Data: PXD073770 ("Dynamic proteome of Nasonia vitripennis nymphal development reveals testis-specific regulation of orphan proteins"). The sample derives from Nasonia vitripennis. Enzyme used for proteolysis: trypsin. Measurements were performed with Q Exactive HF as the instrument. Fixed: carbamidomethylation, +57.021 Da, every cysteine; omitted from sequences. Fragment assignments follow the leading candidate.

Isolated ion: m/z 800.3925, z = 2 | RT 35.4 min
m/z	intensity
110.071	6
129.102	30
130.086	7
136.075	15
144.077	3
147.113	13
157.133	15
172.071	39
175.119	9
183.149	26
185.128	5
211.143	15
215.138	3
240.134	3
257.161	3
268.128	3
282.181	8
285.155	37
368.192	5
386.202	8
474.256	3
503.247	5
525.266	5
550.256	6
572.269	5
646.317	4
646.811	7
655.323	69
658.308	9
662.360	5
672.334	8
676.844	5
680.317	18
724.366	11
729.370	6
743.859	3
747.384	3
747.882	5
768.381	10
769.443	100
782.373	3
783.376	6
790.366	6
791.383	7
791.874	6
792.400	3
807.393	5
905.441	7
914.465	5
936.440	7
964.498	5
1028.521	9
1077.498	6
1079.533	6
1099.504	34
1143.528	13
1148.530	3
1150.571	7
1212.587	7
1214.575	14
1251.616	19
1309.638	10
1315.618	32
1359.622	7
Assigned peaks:
147.113  y1 +K
672.334  y5
914.465  y7 +IE
1028.521  y8 +N
1143.528  y9 +D
1214.575  y10 +A
1315.618  y11 +T
658.308  y11²⁺
172.071  b2 +NG
285.155  b3 +I
386.202  b4 +T
572.269  b6 +AD
129.102  y1-H2O
130.086  y1-NH3
655.323  y5-NH3
783.376  y6-H2O
1079.533  y9-CH4SO
1150.571  y10-CH4SO
1251.616  y11-CH4SO
268.128  b3-NH3
368.192  b4-H2O
782.373  b8-NH3
144.077  a2
257.161  a3
791.383  precursor-H2O²⁺
791.874  precursor-NH3²⁺
215.138  IT internal
136.075  imm Y
Best hit: NGITADNIESM(ox)YKK (90%)
Modifications: oxidation on M11
Theoretical neutral mass: 1598.7610 Da
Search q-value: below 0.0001
Protein: Large ribosomal subunit protein uL18 (A0A7M7GB40)
Position in protein: 229-242
Organism: Nasonia vitripennis
Neutral mass: 1598.770 Da
Residues the ladder does not order: N1-G2, I8-E9, S10-K13